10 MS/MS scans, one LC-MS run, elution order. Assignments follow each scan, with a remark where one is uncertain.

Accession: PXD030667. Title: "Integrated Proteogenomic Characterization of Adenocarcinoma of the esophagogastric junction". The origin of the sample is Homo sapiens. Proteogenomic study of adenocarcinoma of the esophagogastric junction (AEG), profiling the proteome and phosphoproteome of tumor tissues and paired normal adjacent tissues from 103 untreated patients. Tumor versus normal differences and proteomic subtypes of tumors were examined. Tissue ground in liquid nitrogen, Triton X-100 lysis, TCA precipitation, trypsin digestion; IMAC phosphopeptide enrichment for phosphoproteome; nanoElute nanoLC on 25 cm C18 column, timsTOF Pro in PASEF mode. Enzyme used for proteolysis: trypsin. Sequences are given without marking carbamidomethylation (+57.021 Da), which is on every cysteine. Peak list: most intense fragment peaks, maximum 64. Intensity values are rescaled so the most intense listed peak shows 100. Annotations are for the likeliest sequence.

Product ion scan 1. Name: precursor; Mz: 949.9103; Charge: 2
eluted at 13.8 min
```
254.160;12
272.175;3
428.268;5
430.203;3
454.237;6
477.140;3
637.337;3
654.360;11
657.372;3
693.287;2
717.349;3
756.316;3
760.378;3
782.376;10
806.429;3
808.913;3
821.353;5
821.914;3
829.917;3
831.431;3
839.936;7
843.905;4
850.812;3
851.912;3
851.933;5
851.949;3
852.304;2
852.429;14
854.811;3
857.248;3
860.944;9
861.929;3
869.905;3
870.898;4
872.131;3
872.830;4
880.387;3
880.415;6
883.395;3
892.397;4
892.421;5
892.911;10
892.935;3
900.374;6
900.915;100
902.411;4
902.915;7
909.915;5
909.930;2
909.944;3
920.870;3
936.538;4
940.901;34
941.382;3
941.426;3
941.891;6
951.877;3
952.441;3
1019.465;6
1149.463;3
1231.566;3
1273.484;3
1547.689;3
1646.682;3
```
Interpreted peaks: b2 254.160, y2 272.175, y3 428.268, b4 454.237, y5-NH3 637.337, y5 654.360, b8-H3PO4 782.376, y6 821.353, precursor-H3PO4++ 900.915, precursor-H2O++ 940.901, precursor-NH3++ 941.382, precursor-NH3++ iso1 941.891, y8 1019.465, y10 1273.484, y14-H3PO4 1547.689
Peptide matches:
* RPAEATSS(+79.97)PTS(+79.97)PERPR	75%
* RPAEATS(+79.97)SPTS(+79.97)PERPR	15%
Positional isomers that this scan does not fully resolve.

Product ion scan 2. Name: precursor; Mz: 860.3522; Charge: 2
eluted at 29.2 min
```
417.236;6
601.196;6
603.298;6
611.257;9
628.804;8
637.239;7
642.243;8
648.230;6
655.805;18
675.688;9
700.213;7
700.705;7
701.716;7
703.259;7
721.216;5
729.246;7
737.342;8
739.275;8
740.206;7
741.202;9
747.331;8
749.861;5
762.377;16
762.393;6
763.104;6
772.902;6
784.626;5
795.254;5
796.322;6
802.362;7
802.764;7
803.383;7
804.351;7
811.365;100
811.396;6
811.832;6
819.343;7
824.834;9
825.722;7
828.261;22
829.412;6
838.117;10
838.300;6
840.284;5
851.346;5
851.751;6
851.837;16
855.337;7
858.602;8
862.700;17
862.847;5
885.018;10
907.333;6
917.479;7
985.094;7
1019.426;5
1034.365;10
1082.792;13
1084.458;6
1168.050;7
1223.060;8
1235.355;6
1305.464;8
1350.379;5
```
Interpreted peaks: y5 603.298, b6 637.239, y11++ 655.805, y13-H3PO4++ 747.331, y13++ 796.322, y7 803.383, precursor-H3PO4++ 811.365, b8-H3PO4 819.343, y14++ 824.834, precursor-H2O++ 851.346, precursor-NH3++ 851.837, b10-H3PO4 1019.426
Peptide matches:
* AGNS(+79.97)RAS(+79.97)LEAGEELR	90%
Elemental formula: C62H108N22O31P2

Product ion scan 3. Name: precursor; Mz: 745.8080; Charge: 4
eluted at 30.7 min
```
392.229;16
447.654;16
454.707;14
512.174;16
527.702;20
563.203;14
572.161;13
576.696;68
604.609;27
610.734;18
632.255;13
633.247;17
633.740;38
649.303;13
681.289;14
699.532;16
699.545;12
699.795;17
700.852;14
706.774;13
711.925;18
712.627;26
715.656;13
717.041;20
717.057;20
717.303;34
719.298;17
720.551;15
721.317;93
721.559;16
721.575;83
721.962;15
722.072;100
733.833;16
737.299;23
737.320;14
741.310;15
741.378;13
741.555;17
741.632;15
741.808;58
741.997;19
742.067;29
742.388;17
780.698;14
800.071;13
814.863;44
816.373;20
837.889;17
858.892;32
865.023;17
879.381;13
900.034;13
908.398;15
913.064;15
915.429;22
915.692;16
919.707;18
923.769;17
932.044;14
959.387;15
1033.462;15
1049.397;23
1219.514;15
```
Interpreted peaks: b8++ 447.654, b9++ 512.174, b10-H3PO4++ 527.702, b10++ 576.696, b11++ 633.247, b14-H3PO4++ 699.795, y26++++ 717.057, y26++++ iso1 717.303, precursor-H3PO4++++ 721.317, precursor-H3PO4++++ iso1 721.575, y13-H2O++ 733.833, precursor-H2O++++ 741.310, precursor-NH3++++ 741.555, y20+++ 741.997, y15++ 814.863, b20++ 1049.397
Peptide matches:
* DGSSKS(+79.97)DHEELSGSSTNLADHNPSSWR	30%
* DGSS(+79.97)KSDHEELSGSSTNLADHNPSSWR	30%
* DGS(+79.97)SKSDHEELSGSSTNLADHNPSSWR	25%
Positional isomers that this scan does not fully resolve.

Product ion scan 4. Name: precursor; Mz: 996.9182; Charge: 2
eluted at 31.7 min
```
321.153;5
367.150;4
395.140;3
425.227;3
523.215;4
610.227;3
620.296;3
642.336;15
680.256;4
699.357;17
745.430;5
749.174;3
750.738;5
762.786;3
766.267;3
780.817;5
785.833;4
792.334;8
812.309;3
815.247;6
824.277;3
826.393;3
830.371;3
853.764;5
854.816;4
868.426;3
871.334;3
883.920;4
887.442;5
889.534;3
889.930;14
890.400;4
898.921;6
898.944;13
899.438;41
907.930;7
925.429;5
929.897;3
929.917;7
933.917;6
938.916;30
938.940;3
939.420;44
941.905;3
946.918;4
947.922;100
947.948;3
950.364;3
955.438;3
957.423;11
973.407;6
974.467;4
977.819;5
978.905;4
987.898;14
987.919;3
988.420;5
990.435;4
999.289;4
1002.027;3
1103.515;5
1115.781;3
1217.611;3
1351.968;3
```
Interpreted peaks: a3 367.150, b3 395.140, b4-H3PO4 425.227, b5 610.227, y5 642.336, y6 699.357, b7-H3PO4 792.334, y8 887.442, precursor-H3PO4++ 947.922, y9-NH3 957.423, y9 974.467, precursor-H2O++ 987.919, precursor-NH3++ 988.420, y10 1103.515
Peptide matches:
* RAS(+79.97)QSS(+79.97)LESSTGPPCIR	70%
* RAS(+79.97)QS(+79.97)SLESSTGPPCIR	15%
* RASQS(+79.97)S(+79.97)LESSTGPPCIR	15%
Positional isomers that this scan does not fully resolve.

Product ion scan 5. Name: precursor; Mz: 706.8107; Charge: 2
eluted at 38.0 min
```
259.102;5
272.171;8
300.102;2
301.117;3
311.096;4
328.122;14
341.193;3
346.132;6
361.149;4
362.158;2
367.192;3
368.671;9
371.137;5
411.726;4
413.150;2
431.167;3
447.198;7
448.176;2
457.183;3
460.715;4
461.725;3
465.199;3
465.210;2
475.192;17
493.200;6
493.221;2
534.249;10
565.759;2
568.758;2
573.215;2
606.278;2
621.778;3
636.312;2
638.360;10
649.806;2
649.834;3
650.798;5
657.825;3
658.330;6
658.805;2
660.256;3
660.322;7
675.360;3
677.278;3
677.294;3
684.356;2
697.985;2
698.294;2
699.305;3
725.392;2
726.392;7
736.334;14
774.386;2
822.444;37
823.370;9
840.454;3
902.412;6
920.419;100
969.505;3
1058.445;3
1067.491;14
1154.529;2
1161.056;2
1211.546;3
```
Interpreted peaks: b3 259.102, y2 272.171, b4-H2O 328.122, y3-H3PO4 341.193, b4 346.132, y6++ 368.671, y8-H3PO4++ 411.726, y8++ 460.715, a5 465.210, b5-H2O 475.192, b5 493.200, y9++ 534.249, y10-H2O++ 568.758, y11++ 606.278, y6-H3PO4 638.360, precursor-H3PO4++ 657.825, b7-NH3 660.256, b7 677.294, precursor-NH3++ 698.294, y7-H3PO4 725.392, y6 736.334, y8-H3PO4 822.444, y7 823.370, y8-H2O 902.412, y8 920.419, y9-H3PO4 969.505, y9 1067.491, y10 1154.529, y11 1211.546
Peptide matches:
* NSGSFPSPSIS(+79.97)PR	95%
Elemental formula: C57H90N17O23P

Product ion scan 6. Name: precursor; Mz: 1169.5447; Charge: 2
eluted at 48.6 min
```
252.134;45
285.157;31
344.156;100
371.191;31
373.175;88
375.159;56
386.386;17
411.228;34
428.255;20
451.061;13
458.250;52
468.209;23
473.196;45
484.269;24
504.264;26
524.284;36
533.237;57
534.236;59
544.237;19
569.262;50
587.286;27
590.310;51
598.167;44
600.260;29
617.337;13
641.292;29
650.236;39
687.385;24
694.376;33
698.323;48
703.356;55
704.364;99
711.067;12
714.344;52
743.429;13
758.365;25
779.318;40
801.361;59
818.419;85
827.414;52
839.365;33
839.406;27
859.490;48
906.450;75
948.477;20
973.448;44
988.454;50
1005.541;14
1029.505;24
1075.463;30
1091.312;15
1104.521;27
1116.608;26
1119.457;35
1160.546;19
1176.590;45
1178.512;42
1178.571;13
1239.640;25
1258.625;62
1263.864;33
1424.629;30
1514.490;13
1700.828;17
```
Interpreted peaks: b3 344.156, internal-QIE 371.191, y3-H2O 373.175, y4 504.264, b5-NH3 569.262, internal-PDVQNS 641.292, y7 818.419, b7 827.414, precursor-H2O++ 1160.546, b10 1178.512, y11-H2O 1239.640, y12 1424.629
Peptide matches:
* NTQIELQSS(+79.97)PDVQNSLLEDK	70%
* NTQIELQSSPDVQNS(+79.97)LLEDK	15%
Positional isomers that this scan does not fully resolve.

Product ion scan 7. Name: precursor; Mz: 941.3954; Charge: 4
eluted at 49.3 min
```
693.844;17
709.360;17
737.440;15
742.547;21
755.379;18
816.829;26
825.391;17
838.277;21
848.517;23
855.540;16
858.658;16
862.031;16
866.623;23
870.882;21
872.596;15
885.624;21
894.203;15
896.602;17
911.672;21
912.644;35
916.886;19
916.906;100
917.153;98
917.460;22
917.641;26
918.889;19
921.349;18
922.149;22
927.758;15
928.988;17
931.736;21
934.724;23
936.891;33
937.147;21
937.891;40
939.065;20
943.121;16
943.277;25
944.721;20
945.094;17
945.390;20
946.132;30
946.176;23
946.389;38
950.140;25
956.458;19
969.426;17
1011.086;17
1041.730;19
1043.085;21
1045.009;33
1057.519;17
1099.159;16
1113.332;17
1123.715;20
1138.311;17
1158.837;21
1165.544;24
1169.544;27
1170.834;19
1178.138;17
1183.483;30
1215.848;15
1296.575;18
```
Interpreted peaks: precursor-H3PO4++++ 916.906, precursor-H3PO4++++ iso1 917.153, precursor-H2O++++ 936.891, precursor-NH3++++ 937.147
Peptide matches:
* WDSYDNFSGHRDDGMEEVVGHTQGPLDGS(+79.97)LYAK	30%
* WDSYDNFSGHRDDGMEEVVGHTQGPLDGSLY(+79.97)AK	10%
* WDSY(+79.97)DNFSGHRDDGMEEVVGHTQGPLDGSLYAK	10%
Positional isomers that this scan does not fully resolve.

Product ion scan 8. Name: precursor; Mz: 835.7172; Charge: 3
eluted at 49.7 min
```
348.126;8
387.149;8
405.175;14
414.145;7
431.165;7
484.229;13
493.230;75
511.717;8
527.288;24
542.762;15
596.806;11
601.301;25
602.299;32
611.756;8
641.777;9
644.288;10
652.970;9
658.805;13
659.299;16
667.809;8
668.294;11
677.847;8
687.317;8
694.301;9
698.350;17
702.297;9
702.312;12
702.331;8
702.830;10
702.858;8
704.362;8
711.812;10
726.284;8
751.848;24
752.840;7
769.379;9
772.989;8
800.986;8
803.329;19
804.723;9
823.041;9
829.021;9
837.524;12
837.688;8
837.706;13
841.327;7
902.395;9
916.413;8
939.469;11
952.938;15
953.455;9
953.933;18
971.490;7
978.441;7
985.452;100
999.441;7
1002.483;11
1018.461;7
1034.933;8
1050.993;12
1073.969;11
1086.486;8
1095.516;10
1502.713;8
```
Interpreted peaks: b4 405.175, b5-H2O 484.229, y9++ 493.230, y5 527.288, y10++ 542.762, b6 601.301, y6 687.317, b7 698.350, y18++ 952.938, y9 985.452, y19++ 1002.483, y20++ 1050.993, b15-H2O 1502.713
Peptide matches:
* SMVSPVPS(+79.97)PTGTISVPNSCPASPR	45%
* SMVSPVPSPTGT(+79.97)ISVPNSCPASPR	25%
* SMVSPVPSPTGTIS(+79.97)VPNSCPASPR	10%
* SMVSPVPSPT(+79.97)GTISVPNSCPASPR	10%
Positional isomers that this scan does not fully resolve.

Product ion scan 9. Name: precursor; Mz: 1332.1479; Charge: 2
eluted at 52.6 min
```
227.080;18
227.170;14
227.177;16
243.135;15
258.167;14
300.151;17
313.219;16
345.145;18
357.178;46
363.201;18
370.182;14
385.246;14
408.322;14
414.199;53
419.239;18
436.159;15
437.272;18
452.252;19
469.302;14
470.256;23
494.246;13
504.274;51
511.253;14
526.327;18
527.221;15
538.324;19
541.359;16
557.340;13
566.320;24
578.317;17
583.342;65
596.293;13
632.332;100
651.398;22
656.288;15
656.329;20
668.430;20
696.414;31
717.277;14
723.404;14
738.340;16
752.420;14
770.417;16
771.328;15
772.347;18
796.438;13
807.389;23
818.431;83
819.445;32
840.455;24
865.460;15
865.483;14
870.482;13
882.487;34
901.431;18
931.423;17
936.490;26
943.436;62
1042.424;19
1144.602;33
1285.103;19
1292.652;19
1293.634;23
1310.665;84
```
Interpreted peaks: b2 227.177, internal-LGE 300.151, internal-ENLG 414.199, b4 469.302, internal-LLEN 470.256, y4 504.274, b5-NH3 566.320, b5 583.342, y5 632.332, y7 818.431, b8-NH3 865.460, b8 882.487, b9-NH3 936.490, y12-H3PO4 1310.665
Peptide matches:
* ILLENLGEASSQPS(+79.97)PTQSVQETVR	90%
Elemental formula: C109H184N31O44P

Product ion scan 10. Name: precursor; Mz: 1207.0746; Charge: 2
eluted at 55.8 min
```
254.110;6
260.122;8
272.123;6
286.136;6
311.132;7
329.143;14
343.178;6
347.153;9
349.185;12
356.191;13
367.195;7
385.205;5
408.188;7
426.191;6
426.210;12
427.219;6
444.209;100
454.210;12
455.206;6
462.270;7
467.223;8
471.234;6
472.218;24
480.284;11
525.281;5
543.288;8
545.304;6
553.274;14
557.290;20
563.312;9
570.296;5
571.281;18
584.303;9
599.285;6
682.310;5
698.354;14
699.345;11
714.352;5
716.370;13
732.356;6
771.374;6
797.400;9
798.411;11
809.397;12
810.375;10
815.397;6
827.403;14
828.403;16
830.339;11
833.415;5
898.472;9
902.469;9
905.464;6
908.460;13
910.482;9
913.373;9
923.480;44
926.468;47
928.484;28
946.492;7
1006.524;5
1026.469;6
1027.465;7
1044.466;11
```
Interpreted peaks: internal-PSS-H2O 254.110, y3 260.122, internal-PSS 272.123, b3 286.136, y4-H2O 329.143, y4 347.153, internal-VQQ 356.191, internal-PPAT 367.195, internal-LPSS 385.205, y5-H2O 426.191, y5 444.209, b4-H2O 454.210, internal-GWVQ 471.234, b4 472.218, a5 543.288, b5-H2O 553.274, y6 557.290, b5 571.281, b6-NH3 682.310, b6 699.345, b7-H2O 809.397, b7-NH3 810.375, b7 827.403, a8 898.472, y10-H2O 905.464, b8-H2O 908.460, y10 923.480, b8 926.468, y11-H3PO4 1006.524
Peptide matches:
* EVGWVQQVPNATT(+79.97)PPATLPSSGP	85%
* EVGWVQQVPNAT(+79.97)TPPATLPSSGP	15%
Positional isomers that this scan does not fully resolve.
Elemental formula: C104H162N27O37P